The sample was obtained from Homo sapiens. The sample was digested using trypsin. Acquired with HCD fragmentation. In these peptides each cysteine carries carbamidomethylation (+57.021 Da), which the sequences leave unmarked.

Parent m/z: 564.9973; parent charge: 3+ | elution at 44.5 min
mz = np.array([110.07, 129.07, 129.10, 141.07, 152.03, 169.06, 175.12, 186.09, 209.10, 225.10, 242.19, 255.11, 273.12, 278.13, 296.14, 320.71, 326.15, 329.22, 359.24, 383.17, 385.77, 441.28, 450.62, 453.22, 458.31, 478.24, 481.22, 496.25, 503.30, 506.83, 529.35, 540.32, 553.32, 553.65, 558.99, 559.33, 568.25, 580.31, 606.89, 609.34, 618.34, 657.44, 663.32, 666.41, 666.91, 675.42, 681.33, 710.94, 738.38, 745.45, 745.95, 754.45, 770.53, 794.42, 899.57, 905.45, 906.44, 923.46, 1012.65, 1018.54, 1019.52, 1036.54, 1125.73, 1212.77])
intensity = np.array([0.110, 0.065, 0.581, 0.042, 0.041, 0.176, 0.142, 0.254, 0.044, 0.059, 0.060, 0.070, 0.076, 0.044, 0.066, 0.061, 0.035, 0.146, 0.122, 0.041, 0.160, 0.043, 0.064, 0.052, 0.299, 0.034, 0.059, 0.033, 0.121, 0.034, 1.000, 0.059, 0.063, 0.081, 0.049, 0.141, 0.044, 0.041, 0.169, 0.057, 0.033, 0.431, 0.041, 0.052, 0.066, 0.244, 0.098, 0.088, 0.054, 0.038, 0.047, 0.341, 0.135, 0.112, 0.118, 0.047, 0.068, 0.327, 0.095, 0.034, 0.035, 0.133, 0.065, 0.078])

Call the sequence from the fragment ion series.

The neutral mass calculated from the precursor m/z 564.9973 and charge 3+ is 1691.970 Da.

Starting from water plus a proton (19.018), the y series reads from the C-terminus:
y1 175.12: +156.10 = R
y3 359.24: +184.12 = maybe A + L/I; order not shown
y4 458.31: +99.07 = V
y5 529.35: +71.04 = A
y6 657.44: +128.09 = K
y7 770.53: +113.09 = L/I
y8 899.57: +129.04 = E
y9 1012.65: +113.08 = L/I
y10 1125.73: +113.08 = L/I
y11 1212.77: +87.04 = S
Spacing between the final y ion and MH+: 480.21 = a gap, left open

b series | from N-terminus | start H+ (1.007):
b2 186.09: +185.08 = maybe A + N, or G + Q; order not shown
b3 273.12: +87.03 = S
b5 481.22: +208.10 = maybe A + H; order not shown
b6 568.25: +87.03 = S
b7 681.33: +113.08 = L/I
b8 794.42: +113.09 = L/I
b9 923.46: +129.04 = E
b10 1036.54: +113.08 = L/I

Reading, N- to C-terminus: [185.08 Da]S[208.10 Da]SLLELKAV[184.12 Da]R (unresolved stretches are given as masses). I and L are not distinguished.

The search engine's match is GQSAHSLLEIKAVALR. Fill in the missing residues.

185.08: GQ, 185.080 by calculation
208.10: AH, 208.096 by calculation
184.12: AL, 184.121 by calculation
Peptide mass: 1691.968 Da (calculated).

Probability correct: 99%
Explained peaks: 175.12 (y1), 359.24 (y3), 458.31 (y4), 529.35 (y5), 657.44 (y6), 329.22 (y6^2+), 770.53 (y7), 385.77 (y7^2+), 899.57 (y8), 1012.65 (y9), 506.83 (y9^2+), 1125.73 (y10), 1212.77 (y11), 606.89 (y11^2+), 675.42 (y12^2+), 710.94 (y13^2+), 754.45 (y14^2+), 503.30 (y14^3+), 186.09 (b2), 273.12 (b3), 481.22 (b5), 568.25 (b6), 681.33 (b7), 794.42 (b8), 923.46 (b9), 1036.54 (b10), 618.34 (b12^2+), 441.28 (y4-NH3), 320.71 (y6-NH3^2+), 666.41 (y12-H2O^2+), 666.91 (y12-NH3^2+), 745.45 (y14-H2O^2+), 169.06 (b2-NH3), 255.11 (b3-H2O), 326.15 (b4-H2O), 663.32 (b7-H2O), 905.45 (b9-H2O), 453.22 (b9-H2O^2+), 1018.54 (b10-H2O), 1019.52 (b10-NH3), 609.34 (b12-H2O^2+), 558.99 (p-H2O^3+), 559.33 (p-NH3^3+), 209.10 (internal-AH), 225.10 (internal-HS), 242.19 (internal-IK), 278.13 (internal-SAH-H2O), 296.14 (internal-SAH), 383.17 (internal-SAHS), 110.07 (H immonium), 745.95 (y14-H2O^2+ 13C)